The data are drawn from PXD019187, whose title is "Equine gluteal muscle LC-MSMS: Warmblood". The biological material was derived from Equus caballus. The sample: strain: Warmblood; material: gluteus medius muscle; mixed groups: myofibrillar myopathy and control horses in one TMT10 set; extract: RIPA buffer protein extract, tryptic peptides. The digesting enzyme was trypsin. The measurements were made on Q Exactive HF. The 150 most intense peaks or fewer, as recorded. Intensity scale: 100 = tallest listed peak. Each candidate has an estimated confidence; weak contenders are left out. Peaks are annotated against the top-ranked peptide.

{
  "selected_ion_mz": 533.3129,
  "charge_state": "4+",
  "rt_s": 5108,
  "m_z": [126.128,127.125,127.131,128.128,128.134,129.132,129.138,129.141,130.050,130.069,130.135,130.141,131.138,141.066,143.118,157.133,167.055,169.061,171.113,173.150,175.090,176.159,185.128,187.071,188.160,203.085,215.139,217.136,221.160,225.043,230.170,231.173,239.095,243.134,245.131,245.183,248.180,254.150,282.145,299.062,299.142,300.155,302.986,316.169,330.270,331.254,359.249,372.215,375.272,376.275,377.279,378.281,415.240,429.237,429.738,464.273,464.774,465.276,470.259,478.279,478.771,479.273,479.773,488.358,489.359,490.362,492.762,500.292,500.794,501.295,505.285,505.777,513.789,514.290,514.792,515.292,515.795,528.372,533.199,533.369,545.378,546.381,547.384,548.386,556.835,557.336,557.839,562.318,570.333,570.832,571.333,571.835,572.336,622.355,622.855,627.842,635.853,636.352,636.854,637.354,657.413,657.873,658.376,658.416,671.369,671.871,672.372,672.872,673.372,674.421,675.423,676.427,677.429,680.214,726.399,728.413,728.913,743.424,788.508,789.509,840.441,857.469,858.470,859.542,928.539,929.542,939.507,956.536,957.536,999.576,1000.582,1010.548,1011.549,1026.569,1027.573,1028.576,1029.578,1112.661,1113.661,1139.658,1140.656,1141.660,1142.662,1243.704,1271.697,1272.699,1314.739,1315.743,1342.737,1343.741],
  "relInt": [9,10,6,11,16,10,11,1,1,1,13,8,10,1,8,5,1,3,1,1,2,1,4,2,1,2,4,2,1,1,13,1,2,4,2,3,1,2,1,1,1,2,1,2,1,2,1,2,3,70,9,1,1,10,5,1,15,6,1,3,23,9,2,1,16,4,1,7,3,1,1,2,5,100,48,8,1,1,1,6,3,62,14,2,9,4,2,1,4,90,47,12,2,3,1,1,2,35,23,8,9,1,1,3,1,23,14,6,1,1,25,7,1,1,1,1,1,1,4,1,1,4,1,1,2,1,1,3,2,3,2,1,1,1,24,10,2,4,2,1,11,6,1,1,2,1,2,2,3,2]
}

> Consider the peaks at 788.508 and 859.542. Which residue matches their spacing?
The gap equals 71.034 and corresponds to alanine (A), which has a residue mass of 71.037.

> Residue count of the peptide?
It contains 15 residues.

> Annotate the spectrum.
  376.28 y1 +K(tmt)
  489.36 y2 +L
  245.18 y2(2+)
  546.38 y3 +G
  675.42 y4 +E
  788.51 y5 +L
  859.54 y6 +A
  743.42 b4
  372.22 b4(2+)
  857.47 b5 +N
  429.24 b5(2+)
  956.54 b6 +V
  478.77 b6(2+)
  1027.57 b7 +A
  514.29 b7(2+)
  1140.66 b8 +I
  570.83 b8(2+)
  1271.70 b9 +M
  636.35 b9(2+)
  1342.74 b10 +A
  671.87 b10(2+)
  728.41 b11(2+) +L
  359.25 y1-NH3
  528.37 y3-H2O
  657.41 y4-H2O
  726.40 b4-NH3
  840.44 b5-NH3
  939.51 b6-NH3
  470.26 b6-NH3(2+)
  1010.55 b7-NH3
  505.29 b7-H2O(2+)
  505.78 b7-NH3(2+)
  562.32 b8-NH3(2+)
  627.84 b9-NH3(2+)
  928.54 a6
  999.58 a7
  1112.66 a8
  1243.70 a9
  1314.74 a10
  143.12 internal VA-CO
  157.13 internal AI-CO
  169.06 internal EG-H2O
  171.11 internal VA
  175.09 internal MA-CO
  185.13 internal AI
  187.07 internal EG
  203.09 internal MA
  215.14 internal LE-CO
  217.14 internal IM-CO
  243.13 internal LE
  245.13 internal IM
  282.15 internal LEG-H2O
  300.16 internal LEG
  316.17 internal AIM
  415.24 internal VAIM
  230.17 whole tag
  126.13 reporter
  127.13 reporter
  127.13 reporter
  128.13 reporter
  128.13 reporter
  129.13 reporter
  129.14 reporter
  129.14 reporter
  130.14 reporter
  130.14 reporter
  131.14 reporter
  231.17 whole tag+i
  377.28 y1+i
  378.28 y1+2i
  429.74 b5(2+)+i
  479.27 b6(2+)+i
  479.77 b6(2+)+2i
  490.36 y2+i
  514.79 b7(2+)+i
  515.29 b7(2+)+2i
  515.80 b7(2+)+3i
  547.38 y3+i
  548.39 y3+2i
  571.33 b8(2+)+i
  571.84 b8(2+)+2i
  572.34 b8(2+)+3i
  636.85 b9(2+)+i
  637.35 b9(2+)+2i
  658.42 y4-H2O+i
  672.37 b10(2+)+i
  672.87 b10(2+)+2i
  673.37 b10(2+)+3i
  676.43 y4+i
  677.43 y4+2i
  728.91 b11(2+)+i
  789.51 y5+i
  858.47 b5+i
  929.54 a6+i
  957.54 b6+i
  1000.58 a7+i
  1011.55 b7-NH3+i
  1028.58 b7+i
  1029.58 b7+2i
  1113.66 a8+i
  1141.66 b8+i
  1142.66 b8+2i
  1272.70 b9+i
  1315.74 a10+i
  1343.74 b10+i

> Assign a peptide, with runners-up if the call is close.
(tmt)-REVENVAIMALEGLK(tmt) (prob. 0.99)

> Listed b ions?
b4, b5, b6, b7, b8, b9, b10 and b11.

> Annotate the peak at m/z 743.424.
Peak m/z 743.424 -> b4: the first 4 residues (REVE), charge 1+.

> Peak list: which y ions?
y1, y2, y3, y4, y5 and y6.

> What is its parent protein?
Creatine kinase S-type, mitochondrial (CKMT2, F6X8T2), residues 334 to 348.